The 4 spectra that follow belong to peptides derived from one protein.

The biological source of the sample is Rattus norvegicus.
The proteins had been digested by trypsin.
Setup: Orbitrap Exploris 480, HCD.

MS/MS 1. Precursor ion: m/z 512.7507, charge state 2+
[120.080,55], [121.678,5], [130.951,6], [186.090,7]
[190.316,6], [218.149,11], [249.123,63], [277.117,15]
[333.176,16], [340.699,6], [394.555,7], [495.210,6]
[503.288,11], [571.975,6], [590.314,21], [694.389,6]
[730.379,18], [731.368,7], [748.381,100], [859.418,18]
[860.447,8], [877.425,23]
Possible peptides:
- FEGTSGIDAK - 99%
Annotation: 218.149 [y2+] | 333.176 [y3+] | 590.314 [y6+] | 748.381 [y8+] | 877.425 [y9+] | 277.117 [b2+] | 859.418 [y9-H2O+] | 249.123 [a2+] | 120.080 [imm(F)]

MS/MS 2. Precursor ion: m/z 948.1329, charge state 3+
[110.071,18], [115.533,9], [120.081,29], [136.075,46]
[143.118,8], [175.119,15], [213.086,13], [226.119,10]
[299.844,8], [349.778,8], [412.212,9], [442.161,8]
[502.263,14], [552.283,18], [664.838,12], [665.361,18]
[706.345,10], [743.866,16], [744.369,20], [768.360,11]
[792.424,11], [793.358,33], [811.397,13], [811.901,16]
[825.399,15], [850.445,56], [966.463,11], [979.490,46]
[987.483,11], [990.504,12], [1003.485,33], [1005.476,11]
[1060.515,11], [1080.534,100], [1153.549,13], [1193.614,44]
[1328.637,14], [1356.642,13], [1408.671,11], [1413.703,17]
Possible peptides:
- PNDDITHPIPDLTGYITEGQIYVDR - 99%
Annotation: 175.119 [y1+] | 552.283 [y4+] | 665.361 [y5+] | 850.445 [y7+] | 979.490 [y8+] | 1080.534 [y9+] | 1193.614 [y10+] | 1413.703 [y12+] | 442.161 [b4+] | 793.358 [b7+] | 1003.485 [b9+] | 1328.637 [b12+] | 664.838 [b12++] | 743.866 [b14++] | 825.399 [b15++] | 706.345 [b13-H2O++] | 213.086 [PD internal] | 110.071 [imm(H)] | 136.075 [imm(Y)] | 744.369 [b14++ isotope]

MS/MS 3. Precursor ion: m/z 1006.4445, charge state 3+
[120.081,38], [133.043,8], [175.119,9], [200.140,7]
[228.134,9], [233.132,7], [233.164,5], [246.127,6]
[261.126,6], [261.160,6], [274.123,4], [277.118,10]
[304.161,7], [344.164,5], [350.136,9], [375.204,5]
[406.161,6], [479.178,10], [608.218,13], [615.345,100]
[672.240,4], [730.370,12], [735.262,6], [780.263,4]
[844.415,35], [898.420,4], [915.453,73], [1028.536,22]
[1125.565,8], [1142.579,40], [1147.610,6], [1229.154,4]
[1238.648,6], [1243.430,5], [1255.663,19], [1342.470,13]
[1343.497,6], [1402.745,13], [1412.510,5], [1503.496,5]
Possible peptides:
- SDFEEN[Deamidated]GSM[Oxidation]DNVC[Carbamidomethyl]LFLNLANDPTIER - 90%
- SDFEENGSM[Oxidation]DN[Deamidated]VC[Carbamidomethyl]LFLNLANDPTIER - 5%
Annotation, assuming the first: 175.119 [y1+] | 304.161 [y2+] | 615.345 [y5+] | 730.370 [y6+] | 844.415 [y7+] | 915.453 [y8+] | 1028.536 [y9+] | 1142.579 [y10+] | 1255.663 [y11+] | 1402.745 [y12+] | 350.136 [b3+] | 479.178 [b4+] | 608.218 [b5+] | 780.263 [b7+] | 1342.470 [b12+] | 898.420 [y8-NH3+] | 1125.565 [y10-NH3+] | 1238.648 [y11-NH3+] | 200.140 [LN-CO internal] | 228.134 [LN internal] | 233.164 [LF-CO internal] | 246.127 [C[Carbamidomethyl]L-CO internal] | 261.160 [LF internal] | 274.123 [C[Carbamidomethyl]L internal] | 277.118 [FE internal] | 375.204 [FLN internal] | 406.161 [FEE internal] | 120.081 [imm(F)] | 133.043 [imm(C(cam))]

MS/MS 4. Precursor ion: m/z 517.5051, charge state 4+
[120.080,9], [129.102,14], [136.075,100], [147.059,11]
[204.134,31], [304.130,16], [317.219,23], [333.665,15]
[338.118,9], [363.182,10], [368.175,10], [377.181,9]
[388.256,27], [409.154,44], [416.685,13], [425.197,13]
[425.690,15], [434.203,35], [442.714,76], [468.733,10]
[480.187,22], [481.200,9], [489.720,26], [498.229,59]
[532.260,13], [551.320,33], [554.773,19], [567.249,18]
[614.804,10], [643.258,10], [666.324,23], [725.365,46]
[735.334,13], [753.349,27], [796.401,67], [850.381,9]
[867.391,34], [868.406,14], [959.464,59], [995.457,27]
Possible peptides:
- KDHADVSNQLYAC[Propionamide]YAIGK - 90%
Annotation: 204.134 [y2+] | 317.219 [y3+] | 388.256 [y4+] | 551.320 [y5+] | 725.365 [y6+] | 363.182 [y6++] | 796.401 [y7+] | 959.464 [y8+] | 567.249 [b5+] | 666.324 [b6+] | 333.665 [b6++] | 753.349 [b7+] | 377.181 [b7++] | 867.391 [b8+] | 434.203 [b8++] | 995.457 [b9+] | 498.229 [b9++] | 554.773 [b10++] | 129.102 [y1-H2O+] | 735.334 [b7-H2O+] | 368.175 [b7-H2O++] | 850.381 [b8-NH3+] | 425.197 [b8-H2O++] | 425.690 [b8-NH3++] | 489.720 [b9-NH3++] | 338.118 [C[Propionamide]Y internal] | 409.154 [YAC[Propionamide] internal] | 136.075 [imm(Y)]

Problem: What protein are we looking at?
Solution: V-type proton ATPase subunit B, brain isoform (Atp6v1b2, P62815).

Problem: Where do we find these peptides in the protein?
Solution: FEGTSGIDAK (99-108), SDFEENGSMDNVCLFLNLANDPTIER (246-271), PNDDITHPIPDLTGYITEGQIYVDR (357-381), KDHADVSNQLYACYAIGK (413-430).

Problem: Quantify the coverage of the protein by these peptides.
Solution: covered=79; length=511 residues; coverage=15%